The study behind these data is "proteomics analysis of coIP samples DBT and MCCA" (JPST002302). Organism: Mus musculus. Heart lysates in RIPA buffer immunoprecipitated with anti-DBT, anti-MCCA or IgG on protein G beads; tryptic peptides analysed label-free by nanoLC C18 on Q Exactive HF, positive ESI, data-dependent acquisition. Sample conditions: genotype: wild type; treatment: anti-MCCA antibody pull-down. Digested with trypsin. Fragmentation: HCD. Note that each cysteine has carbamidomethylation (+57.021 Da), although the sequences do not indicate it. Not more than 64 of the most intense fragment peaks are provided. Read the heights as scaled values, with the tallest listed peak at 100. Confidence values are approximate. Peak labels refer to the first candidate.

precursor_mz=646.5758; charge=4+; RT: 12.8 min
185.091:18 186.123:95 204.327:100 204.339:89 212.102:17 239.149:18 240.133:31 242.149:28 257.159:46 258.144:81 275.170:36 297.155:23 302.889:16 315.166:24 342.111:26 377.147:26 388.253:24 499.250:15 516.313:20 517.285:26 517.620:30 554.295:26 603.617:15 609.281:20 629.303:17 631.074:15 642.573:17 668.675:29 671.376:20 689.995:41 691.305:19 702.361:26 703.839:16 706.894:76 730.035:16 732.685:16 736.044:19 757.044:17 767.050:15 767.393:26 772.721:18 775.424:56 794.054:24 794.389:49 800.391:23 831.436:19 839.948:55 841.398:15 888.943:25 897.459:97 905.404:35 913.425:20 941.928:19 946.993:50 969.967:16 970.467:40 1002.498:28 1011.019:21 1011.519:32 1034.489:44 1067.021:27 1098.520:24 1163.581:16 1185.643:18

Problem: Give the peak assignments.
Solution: y2 +QK (275.170), y3 +L (388.253), y4 +Q (516.313), y10 (1185.643), y11(2+) +R (671.376), y12(2+) +A (706.894), y13(2+) +H (775.424), y13(3+) (517.285), y14(2+) +E (839.948), y15(2+) +D (897.459), y16(2+) +V (946.993), y17(2+) +Q (1011.019), y19(3+) +TM[Oxidation] (757.044), b2 +GK (186.123), b3 +Q[Deamidated] (315.166), b6 +TM[Oxidation]Q (691.305), b8 +VD (905.404), b16(2+) (913.425), b16(3+) (609.281), b17(2+) +L (969.967), b18(2+) +E (1034.489), b18(3+) (689.995), b19(2+) +Q (1098.520), b19(3+) (732.685), y2-18 (257.159), y2-17 (258.144), y14-17(2+) (831.436), y15-17(2+) (888.943), b3-18 (297.155), b5-64 (499.250), b8-64 (841.398), int. QL (242.149), int. TM[Oxidation]Q (377.147), y13(3+) 13C (517.620), y17(2+) 13C (1011.519)

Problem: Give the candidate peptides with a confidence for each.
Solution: GKQ[Deamidated]TM[Oxidation]QVDEHARPQTTLEQLQK, 90%; or GKQTM[Oxidation]Q[Deamidated]VDEHARPQTTLEQLQK, 5%

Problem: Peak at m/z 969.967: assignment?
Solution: The ion b17(2+) accounts for m/z 969.967: the first 17 residues (GKQTMQVDEHARPQTTL), charge 2+.

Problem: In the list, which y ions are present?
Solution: y2, y3, y4, y10, y11, y12, y13, y14, y15, y16, y17 and y19.

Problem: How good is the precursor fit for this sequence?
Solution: Theory gives m/z 646.5762; the error is then -0.7 ppm.